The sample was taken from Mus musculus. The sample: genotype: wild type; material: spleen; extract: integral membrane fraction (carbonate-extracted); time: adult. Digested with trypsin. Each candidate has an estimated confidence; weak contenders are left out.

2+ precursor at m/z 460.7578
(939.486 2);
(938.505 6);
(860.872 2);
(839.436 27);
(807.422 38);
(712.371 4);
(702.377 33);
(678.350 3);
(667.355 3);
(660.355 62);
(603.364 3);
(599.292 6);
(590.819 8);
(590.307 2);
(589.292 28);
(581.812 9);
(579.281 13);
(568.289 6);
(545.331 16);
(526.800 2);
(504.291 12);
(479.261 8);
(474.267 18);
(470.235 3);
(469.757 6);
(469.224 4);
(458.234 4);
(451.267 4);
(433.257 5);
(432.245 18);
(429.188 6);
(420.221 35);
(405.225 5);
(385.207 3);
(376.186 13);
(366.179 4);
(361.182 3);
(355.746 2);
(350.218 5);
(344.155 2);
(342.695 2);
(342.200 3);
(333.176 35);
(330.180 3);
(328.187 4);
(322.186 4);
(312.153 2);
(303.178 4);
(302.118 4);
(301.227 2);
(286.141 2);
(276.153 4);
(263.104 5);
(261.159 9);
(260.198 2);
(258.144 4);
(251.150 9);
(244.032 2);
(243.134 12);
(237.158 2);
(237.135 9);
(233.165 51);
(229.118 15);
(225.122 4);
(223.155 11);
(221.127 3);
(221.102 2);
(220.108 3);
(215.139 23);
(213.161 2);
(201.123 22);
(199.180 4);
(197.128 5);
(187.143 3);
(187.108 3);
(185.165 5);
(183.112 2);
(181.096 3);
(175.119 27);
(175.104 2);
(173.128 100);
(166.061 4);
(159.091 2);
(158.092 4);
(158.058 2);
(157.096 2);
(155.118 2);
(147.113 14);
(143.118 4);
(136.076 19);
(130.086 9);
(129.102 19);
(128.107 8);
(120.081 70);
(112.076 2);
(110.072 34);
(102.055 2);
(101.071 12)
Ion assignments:
y1	147.113
y2	276.153
y3	333.176
y4	432.245
y5	545.331
y6	660.355
y7	807.422
b2	261.159
b3	376.186
y1-H2O	129.102
y1-NH3	130.086
y2-H2O	258.144
a2	233.165
int. VGE	286.141
int. DLV	328.187
int. DLVG	385.207
imm E	102.055
imm F	120.081
Candidate: LFDLVGEK
Confidence: 99%
Next best: nothing close
Mods: none
Calculated mass: 919.5015 Da
Mass error: -0.5 ppm
Neutral mass: 919.501 Da
Residues the ladder does not order: none
Probable second peptide in the scan: TVEIVHIDIADR/3 at m/z 460.92, with y1 175.119, b2 201.123, y3 361.182, y4 474.267, y5 589.292, y6 702.377, y7 839.436, y8 938.505